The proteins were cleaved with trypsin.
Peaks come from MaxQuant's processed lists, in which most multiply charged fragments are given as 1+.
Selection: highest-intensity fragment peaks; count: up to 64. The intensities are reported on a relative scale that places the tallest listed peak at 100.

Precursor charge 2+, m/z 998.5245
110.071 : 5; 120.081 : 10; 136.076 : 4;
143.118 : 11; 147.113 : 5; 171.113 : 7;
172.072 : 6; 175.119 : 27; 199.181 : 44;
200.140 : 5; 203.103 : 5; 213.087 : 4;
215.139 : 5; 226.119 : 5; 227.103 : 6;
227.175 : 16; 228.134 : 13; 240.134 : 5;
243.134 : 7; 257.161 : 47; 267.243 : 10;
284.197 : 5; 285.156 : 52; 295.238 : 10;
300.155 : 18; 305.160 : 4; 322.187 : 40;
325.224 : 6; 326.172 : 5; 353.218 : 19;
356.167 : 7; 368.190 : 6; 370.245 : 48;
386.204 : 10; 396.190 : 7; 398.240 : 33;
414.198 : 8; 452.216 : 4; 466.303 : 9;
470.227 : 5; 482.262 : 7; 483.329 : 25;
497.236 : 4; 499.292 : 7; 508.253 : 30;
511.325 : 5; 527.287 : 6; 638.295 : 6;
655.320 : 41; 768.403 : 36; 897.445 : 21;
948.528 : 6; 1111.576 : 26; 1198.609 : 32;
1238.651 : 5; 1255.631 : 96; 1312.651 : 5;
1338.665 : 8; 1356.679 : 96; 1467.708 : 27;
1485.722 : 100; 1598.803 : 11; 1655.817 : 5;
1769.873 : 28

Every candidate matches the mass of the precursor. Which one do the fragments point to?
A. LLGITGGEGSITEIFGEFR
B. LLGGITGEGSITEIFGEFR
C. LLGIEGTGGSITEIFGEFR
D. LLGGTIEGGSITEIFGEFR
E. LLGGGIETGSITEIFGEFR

E; LLGGGIETGSITEIFGEFR. Matched fragment ions of the b and y series: 12 for A, 13 for B, 13 for C, 14 for D and 18 for E.

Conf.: confident, 99%
Interpreted peaks:
- 120.081: immonium F
- 143.118: internal LG-CO
- 171.113: internal LG
- 172.072: internal GGG
- 175.119: y(1)
- 199.181: a(2)
- 215.139: internal IT
- 227.175: b(2)
- 228.134: internal LGG
- 243.134: internal IE
- 284.197: b(3)
- 285.156: internal LGGG
- 300.155: internal GIE
- 305.160: y(2)-NH3
- 322.187: y(2)
- 370.245: a(5)
- 398.240: b(5)
- 483.329: a(6)
- 508.253: y(4)
- 511.325: b(6)
- 638.295: y(5)-NH3
- 655.320: y(5)
- 768.403: y(6)
- 897.445: y(7)
- 1111.576: y(9)
- 1198.609: y(10)
- 1255.631: y(11)
- 1338.665: y(12)-H2O
- 1356.679: y(12)
- 1467.708: y(13)-H2O
- 1485.722: y(13)
- 1598.803: y(14)
- 1655.817: y(15)
- 1769.873: y(17)